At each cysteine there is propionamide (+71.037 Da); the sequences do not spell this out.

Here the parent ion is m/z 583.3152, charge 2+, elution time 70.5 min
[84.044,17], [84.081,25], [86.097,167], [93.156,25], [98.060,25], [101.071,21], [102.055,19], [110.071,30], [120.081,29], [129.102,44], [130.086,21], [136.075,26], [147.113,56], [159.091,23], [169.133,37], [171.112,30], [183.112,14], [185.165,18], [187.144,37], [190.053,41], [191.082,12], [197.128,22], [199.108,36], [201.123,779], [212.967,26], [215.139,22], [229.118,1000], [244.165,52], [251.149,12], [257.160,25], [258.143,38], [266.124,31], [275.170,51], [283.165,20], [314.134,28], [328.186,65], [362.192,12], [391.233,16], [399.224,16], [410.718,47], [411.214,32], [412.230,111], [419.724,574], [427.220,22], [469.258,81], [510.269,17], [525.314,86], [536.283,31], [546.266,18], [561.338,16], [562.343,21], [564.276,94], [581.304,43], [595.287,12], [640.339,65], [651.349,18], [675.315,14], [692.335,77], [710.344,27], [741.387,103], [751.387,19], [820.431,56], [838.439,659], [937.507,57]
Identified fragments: 147.113 (y1 +K), 275.170 (y2 +Q), 412.230 (y3 +H), 525.314 (y4 +I), 640.339 (y5 +D), 741.387 (y6 +T), 838.439 (y7 +P), 419.724 (y7^2), 937.507 (y8 +V), 469.258 (y8^2), 229.118 (b2 +DI), 328.186 (b3 +V), 129.102 (y1-H2O), 130.086 (y1-NH3), 257.160 (y2-H2O), 258.143 (y2-NH3), 362.192 (y6-H2O^2), 820.431 (y7-H2O), 410.718 (y7-H2O^2), 411.214 (y7-NH3^2), 201.123 (a2), 169.133 (int VP-CO), 171.112 (int PT-CO), 197.128 (int VP), 199.108 (int PT), 251.149 (int IH), 266.124 (int HQ), 314.134 (int PTD), 427.220 (int PTDI), 564.276 (int PTDIH), 692.335 (int PTDIHQ), 84.044 (immonium Q-NH3), 84.081 (immonium K-NH3), 86.097 (immonium L/I), 101.071 (immonium Q), 110.071 (immonium H)
Best match: DIVPTDIHQK, 99%
Formula: C51H84N14O17; Calculated mass: 1164.6139 Da; Intensity explained: 87%; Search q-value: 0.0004; Observed mass: 1164.616 Da; Specificity: one end was not made by the enzyme

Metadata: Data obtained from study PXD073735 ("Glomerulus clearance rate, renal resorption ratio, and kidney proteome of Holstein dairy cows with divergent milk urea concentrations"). The specimen is from Bos taurus. Conditions of this sample: strain: German Holstein; material: kidney cortex and medulla; medium: total mixed ration, 15% crude protein. Digested with trypsin. Instrument = Q Exactive HF.